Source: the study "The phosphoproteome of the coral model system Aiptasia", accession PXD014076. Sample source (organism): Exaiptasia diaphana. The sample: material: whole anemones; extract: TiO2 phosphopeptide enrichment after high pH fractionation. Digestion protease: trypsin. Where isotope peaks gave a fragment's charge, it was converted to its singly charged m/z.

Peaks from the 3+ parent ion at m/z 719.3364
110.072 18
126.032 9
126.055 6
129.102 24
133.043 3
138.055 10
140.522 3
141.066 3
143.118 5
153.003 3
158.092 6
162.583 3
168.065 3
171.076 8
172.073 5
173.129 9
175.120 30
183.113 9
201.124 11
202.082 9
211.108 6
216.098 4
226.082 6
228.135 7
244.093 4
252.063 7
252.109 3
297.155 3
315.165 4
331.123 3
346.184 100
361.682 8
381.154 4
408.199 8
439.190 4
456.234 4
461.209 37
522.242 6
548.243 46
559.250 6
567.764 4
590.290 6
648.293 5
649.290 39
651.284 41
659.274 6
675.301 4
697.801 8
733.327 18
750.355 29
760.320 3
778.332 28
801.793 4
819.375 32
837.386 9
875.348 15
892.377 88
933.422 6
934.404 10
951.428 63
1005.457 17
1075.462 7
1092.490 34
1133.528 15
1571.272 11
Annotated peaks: 175.120 y1; 346.184 y3; 461.209 y4; 548.243 y5; 649.290 y6; 778.332 y7; 892.377 y8; 1005.457 y9; 1092.490 y10; 172.073 b2; 408.199 b4; 522.242 b5; 651.284 b6; 750.355 b7; 837.386 b8; 951.428 b9; 158.092 y1-NH3; 760.320 y7-H2O; 381.154 y7-NH3^2; 875.348 y8-NH3; 1075.462 y10-NH3; 733.327 b7-NH3; 819.375 b8-H2O; 933.422 b9-H2O; 934.404 b9-NH3; 1133.528 b11-H2O; 567.764 b11-NH3^2; 173.129 int. LS-CO; 183.113 int. LS-H2O; 201.124 int. LS; 202.082 int. SN; 216.098 int. NE-CO; 226.082 int. NE-H2O; 228.135 int. NL; 244.093 int. NE; 252.109 int. HN; 297.155 int. SNL-H2O; 315.165 int. SNL; 110.072 imm H
Rank 1: NGVHNEVSNLSLNETSN(deam)GNR, 98%
Chemical formula: C85H138N30O36
Calculated monoisotopic mass: 2154.9890 Da
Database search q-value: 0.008
Protein: pyridoxal 5'-phosphate synthase (glutamine hydrolyzing) (A0A913XTY1)